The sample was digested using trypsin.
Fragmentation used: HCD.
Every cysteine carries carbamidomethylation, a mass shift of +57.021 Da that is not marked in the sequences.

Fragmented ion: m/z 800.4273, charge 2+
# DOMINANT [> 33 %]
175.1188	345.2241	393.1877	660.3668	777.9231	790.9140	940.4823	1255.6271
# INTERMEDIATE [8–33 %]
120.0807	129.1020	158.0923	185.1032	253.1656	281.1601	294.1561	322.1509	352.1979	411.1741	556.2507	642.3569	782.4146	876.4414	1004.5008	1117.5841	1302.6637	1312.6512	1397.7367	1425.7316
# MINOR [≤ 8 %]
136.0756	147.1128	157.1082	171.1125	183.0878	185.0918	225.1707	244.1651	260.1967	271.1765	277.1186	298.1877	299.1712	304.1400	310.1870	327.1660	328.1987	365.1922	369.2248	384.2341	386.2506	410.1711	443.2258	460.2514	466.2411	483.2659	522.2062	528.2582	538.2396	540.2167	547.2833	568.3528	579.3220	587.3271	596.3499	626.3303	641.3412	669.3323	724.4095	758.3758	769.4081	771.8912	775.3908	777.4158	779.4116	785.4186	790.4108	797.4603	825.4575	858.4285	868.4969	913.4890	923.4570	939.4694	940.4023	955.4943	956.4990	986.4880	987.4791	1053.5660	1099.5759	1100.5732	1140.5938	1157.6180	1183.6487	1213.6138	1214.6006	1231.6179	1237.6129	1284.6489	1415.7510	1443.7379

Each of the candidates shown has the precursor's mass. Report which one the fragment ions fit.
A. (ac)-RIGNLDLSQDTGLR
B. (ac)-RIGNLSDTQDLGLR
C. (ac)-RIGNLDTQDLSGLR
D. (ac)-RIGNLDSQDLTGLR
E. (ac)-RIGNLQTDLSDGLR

The answer is E.

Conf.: 99%
Peak annotations: 157.1082: y1-H2O | 158.0923: y1-NH3 | 171.1125: internal IG | 175.1188: y1 | 271.1765: y2-NH3 | 328.1987: y3-NH3 | 345.2241: y3 | 352.1979: b3-NH3 | 369.2248: b3 | 443.2258: y4-NH3 | 460.2514: y4 | 466.2411: b4-NH3 | 483.2659: b4 | 547.2833: y5 | 568.3528: a5 | 579.3220: b5-NH3 | 596.3499: b5 | 642.3569: y6-H2O | 660.3668: y6 | 724.4095: b6 | 775.3908: y7 | 797.4603: a7 | 825.4575: b7 | 858.4285: y8-H2O | 876.4414: y8 | 923.4570: b8-NH3 | 940.4823: b8 | 986.4880: y9-H2O | 987.4791: y9-NH3 | 1004.5008: y9 | 1053.5660: b9 | 1099.5759: y10-H2O | 1100.5732: y10-H2O isotope | 1117.5841: y10 | 1140.5938: b10 | 1213.6138: y11-H2O | 1214.6006: y11-NH3 | 1231.6179: y11 | 1237.6129: b11-H2O | 1255.6271: b11 | 1284.6489: a12 | 1312.6512: b12 | 1397.7367: a13 | 1425.7316: b13